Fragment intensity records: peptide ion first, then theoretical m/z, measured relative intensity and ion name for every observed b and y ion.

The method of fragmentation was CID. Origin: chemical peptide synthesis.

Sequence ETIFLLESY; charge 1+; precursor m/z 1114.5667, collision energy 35
#1 344.182 [10] b3
#2 398.156 [1] y3
#3 491.250 [6] b4
#4 511.240 [2] y4
#5 604.334 [23] b5
#6 624.324 [11] y5
#7 717.418 [50] b6
#8 771.392 [16] y6
#9 846.461 [71] b7
#10 884.476 [5] y7
#11 933.493 [100] b8

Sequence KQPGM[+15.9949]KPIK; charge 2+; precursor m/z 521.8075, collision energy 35
#1 147.113 [2] y1
#2 206.121 [7] b4++
#3 243.176 [99] y4++
#4 257.161 [9] b2
#5 260.197 [78] y2
#6 343.686 [22] b6++
#7 345.204 [16] y6++
#8 354.214 [75] b3
#9 357.250 [40] y3
#10 392.213 [31] b7++
#11 411.235 [21] b4
#12 448.755 [70] b8++
#13 457.760 [71] y8++
#14 485.345 [100] y4
#15 558.270 [22] b5
#16 632.380 [55] y5
#17 686.365 [17] b6
#18 689.401 [17] y6
#19 783.418 [32] b7
#20 786.454 [27] y7
#21 896.502 [88] b8
#22 914.513 [99] y8

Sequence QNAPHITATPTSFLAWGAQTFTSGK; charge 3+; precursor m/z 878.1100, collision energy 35
#1 270.145 [1] y5++
#2 291.166 [7] y3
#3 331.174 [3] b6++
#4 392.214 [7] y4
#5 411.199 [2] b4
#6 417.217 [1] b8++
#7 420.217 [1] y8++
#8 516.267 [5] b10++
#9 539.282 [10] y5
#10 548.258 [2] b5
#11 566.791 [6] b11++
#12 577.285 [5] y11++
#13 610.307 [4] b12++
#14 640.330 [15] y6
#15 661.342 [5] b6
#16 683.841 [2] b13++
#17 707.362 [4] y13++
#18 740.383 [16] b14++
#19 750.878 [6] y14++
#20 762.389 [5] b7
#21 768.389 [27] y7
#22 775.902 [33] b15++
#23 801.402 [9] y15++
#24 833.426 [17] b8
#25 839.426 [22] y8
#26 849.928 [16] y16++
#27 868.941 [100] b16++
#28 896.447 [65] y9
#29 897.452 [40] b17++
#30 900.452 [6] y17++
#31 932.971 [15] b18++
#32 934.474 [8] b9
#33 935.970 [9] y18++
#34 986.494 [2] y19++
#35 997.000 [12] b19++
#36 1031.527 [6] b10
#37 1043.036 [4] y20++
#38 1047.524 [15] b20++
#39 1082.526 [41] y10
#40 1111.566 [5] y21++
#41 1121.058 [26] b21++
#42 1132.575 [5] b11
#43 1153.564 [23] y11
#44 1171.582 [33] b22++
#45 1215.098 [16] b23++
#46 1219.607 [2] b12
#47 1243.609 [10] b24++
#48 1252.632 [3] y24++
#49 1266.648 [4] y12
#50 1366.675 [2] b13
#51 1413.716 [3] y13
#52 1479.759 [2] b14
#53 1500.748 [1] y14
#54 1550.796 [2] b15
#55 1992.993 [1] b19

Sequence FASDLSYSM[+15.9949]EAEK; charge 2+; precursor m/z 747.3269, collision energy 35
#1 219.113 [3] b2
#2 276.155 [2] y2
#3 306.145 [4] b3
#4 347.193 [5] y3
#5 421.172 [7] b4
#6 437.187 [1] y7++
#7 476.235 [7] y4
#8 480.703 [1] y8++
#9 534.256 [22] b5
#10 537.245 [4] y9++
#11 594.758 [1] y10++
#12 621.288 [12] b6
#13 623.271 [14] y5
#14 638.274 [23] y11++
#15 673.793 [6] y12++
#16 710.303 [51] y6
#17 784.351 [8] b7
#18 871.383 [3] b8
#19 873.366 [54] y7
#20 960.398 [100] y8
#21 1018.419 [3] b9
#22 1073.482 [20] y9
#23 1147.461 [4] b10
#24 1188.509 [10] y10
#25 1218.498 [5] b11
#26 1275.541 [22] y11
#27 1346.578 [1] y12
#28 1347.541 [7] b12